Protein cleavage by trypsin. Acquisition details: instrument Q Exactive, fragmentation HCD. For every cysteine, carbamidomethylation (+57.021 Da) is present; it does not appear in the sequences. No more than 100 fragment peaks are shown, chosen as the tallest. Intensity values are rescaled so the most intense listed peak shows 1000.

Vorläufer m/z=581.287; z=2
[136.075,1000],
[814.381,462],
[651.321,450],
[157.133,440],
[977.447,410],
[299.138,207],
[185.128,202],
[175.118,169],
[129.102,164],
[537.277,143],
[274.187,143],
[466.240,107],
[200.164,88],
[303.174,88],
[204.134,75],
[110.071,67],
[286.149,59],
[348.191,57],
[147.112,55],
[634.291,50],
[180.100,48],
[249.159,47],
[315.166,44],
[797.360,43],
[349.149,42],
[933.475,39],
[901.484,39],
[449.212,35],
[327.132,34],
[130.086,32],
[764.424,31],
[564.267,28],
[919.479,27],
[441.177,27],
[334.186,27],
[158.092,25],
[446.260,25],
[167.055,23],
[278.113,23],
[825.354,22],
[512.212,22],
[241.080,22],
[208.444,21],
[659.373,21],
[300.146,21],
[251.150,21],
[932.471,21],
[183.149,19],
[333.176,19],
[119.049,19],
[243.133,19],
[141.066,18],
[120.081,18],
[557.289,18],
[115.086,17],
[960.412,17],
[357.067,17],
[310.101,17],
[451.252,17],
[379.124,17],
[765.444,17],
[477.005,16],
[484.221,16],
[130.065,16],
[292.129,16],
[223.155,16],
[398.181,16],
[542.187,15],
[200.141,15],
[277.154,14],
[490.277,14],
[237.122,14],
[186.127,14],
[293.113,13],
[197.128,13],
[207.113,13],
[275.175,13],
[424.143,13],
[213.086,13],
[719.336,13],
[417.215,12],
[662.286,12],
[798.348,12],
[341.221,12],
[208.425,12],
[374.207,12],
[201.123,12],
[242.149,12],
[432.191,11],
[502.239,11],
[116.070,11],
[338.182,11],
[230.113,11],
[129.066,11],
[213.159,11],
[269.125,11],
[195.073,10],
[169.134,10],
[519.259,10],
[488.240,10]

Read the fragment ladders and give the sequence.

The precursor is at m/z 581.287, its charge is 2+, and its neutral mass is 1160.559 Da.

Take water plus a proton (19.018) as the start and read the y series from the C-terminus:
y1 175.118: +156.100 = R
y2 303.174: +128.056 = Q
y3 466.240: +163.066 = Y
y4 537.277: +71.037 = A
y5 651.321: +114.044 = N
y6 814.381: +163.060 = Y
y7 977.447: +163.066 = Y
Remaining mass between the last y ion and MH+: 184.12 = possibly A + L/I

Stepping through the b ions from the N-terminus, beginning from a proton (1.007):
b2 185.128: +184.121 = possibly A + L/I
b3 348.191: +163.063 = Y

Result: <184.121>YYNAYQR, incomplete where a mass is shown.

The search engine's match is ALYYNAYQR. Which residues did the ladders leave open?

184.121 Da is AL, whose residues add up to 184.121.
Total: 1160.561 Da calculated, 1160.559 Da from the precursor.

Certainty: almost certain, 99%
Marked peaks: Y immonium 136.075 | a2 157.133 | y1-NH3 158.092 | y1 175.118 | b2 185.128 | int. LY-CO 249.159 | int. LY 277.154 | int. YN 278.113 | y2-NH3 286.149 | int. YQ 292.129 | int. YY-CO 299.138 | y2 303.174 | int. YY 327.132 | b3 348.191 | int. YNA 349.149 | int. YYN 441.177 | y3-NH3 449.212 | y3 466.240 | int. YYNA 512.212 | y4 537.277 | y5-NH3 634.291 | y5 651.321 | y6-NH3 797.360 | y6 814.381 | y7-NH3 960.412 | y7 977.447